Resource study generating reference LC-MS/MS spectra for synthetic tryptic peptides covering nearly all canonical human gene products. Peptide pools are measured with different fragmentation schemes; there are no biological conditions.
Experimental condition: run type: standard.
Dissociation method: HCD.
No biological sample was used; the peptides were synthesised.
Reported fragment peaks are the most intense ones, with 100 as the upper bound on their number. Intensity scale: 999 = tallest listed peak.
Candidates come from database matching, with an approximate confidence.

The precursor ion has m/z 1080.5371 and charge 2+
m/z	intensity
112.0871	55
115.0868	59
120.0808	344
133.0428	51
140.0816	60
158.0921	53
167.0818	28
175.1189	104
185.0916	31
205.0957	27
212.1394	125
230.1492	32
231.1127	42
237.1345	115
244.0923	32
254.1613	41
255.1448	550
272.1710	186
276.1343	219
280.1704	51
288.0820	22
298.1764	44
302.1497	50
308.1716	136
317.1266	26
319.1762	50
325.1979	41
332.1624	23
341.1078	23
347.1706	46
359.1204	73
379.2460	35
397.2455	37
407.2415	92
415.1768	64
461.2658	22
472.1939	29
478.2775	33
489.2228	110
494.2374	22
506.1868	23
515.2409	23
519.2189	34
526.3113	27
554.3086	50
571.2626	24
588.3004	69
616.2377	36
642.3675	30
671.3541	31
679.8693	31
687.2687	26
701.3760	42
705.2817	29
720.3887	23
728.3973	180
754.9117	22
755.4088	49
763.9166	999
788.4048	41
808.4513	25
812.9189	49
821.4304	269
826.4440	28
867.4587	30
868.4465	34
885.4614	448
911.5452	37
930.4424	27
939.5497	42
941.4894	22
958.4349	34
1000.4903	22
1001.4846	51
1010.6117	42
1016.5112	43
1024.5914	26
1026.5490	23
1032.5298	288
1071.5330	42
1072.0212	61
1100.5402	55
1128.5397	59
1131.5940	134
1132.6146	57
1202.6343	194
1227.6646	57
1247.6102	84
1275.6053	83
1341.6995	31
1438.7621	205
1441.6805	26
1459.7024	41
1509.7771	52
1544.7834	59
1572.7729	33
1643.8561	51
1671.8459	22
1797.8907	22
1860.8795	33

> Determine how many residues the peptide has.
Its length is 21 residues.

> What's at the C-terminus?
R (arginine).

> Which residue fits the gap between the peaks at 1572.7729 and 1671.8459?
Observed 99.0730, residue mass 99.0684, matched to valine (V).

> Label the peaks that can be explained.
175.1189  y1 +R
272.1710  y2 +P
489.2228  y4 +GC[Carbamidomethyl]
701.3760  y6 +IV
788.4048  y7 +S
885.4614  y8 +P
1032.5298  y9 +F
1131.5940  y10 +V
1202.6343  y11 +A
679.8693  y12++ +R
728.3973  y13++ +P
763.9166  y14++ +A
821.4304  y15++ +D
1016.5112  y19++
276.1343  b3 +AGF
347.1706  b4 +A
519.2189  b6 +GD
705.2817  b8 +DA
958.4349  b10 +PR
515.2409  b11++ +A
1128.5397  b12 +V
1275.6053  b13 +F
1459.7024  b15 +PS
1572.7729  b16 +I
1671.8459  b17 +V
158.0921  y1-NH3
254.1613  y2-H2O
255.1448  y2-NH3
415.1768  y3-NH3
472.1939  y4-NH3
571.2626  y5-NH3
867.4587  y8-H2O
1341.6995  y12-NH3
671.3541  y12-NH3++
1438.7621  y13-NH3
754.9117  y14-H2O++
755.4088  y14-NH3++
812.9189  y15-NH3++
616.2377  b7-H2O
687.2687  b8-H2O
1441.6805  b15-H2O
319.1762  a4
930.4424  a10
1100.5402  a12
1247.6102  a13
1544.7834  a16
1643.8561  a17
1071.5330  precursor-H2O++
1072.0212  precursor-NH3++
167.0818  PS-H2O internal
185.0916  PS internal
205.0957  GF internal
244.0923  AGD internal
288.0820  GDD internal
298.1764  PSI internal
317.1266  VGC[Carbamidomethyl] internal
325.1979  APR internal
332.1624  FPS internal
359.1204  AGDD internal
397.2455  PSIV internal
112.0871  immonium R-NH3
120.0808  immonium F
133.0428  immonium C(cam)

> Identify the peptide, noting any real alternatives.
AGFAGDDAPRAVFPSIVGC[Carbamidomethyl]PR
ID confidence: firm, 99%
Next best: nothing close

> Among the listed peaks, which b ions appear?
b3, b4, b6, b8, b10, b11, b12, b13, b15, b16 and b17.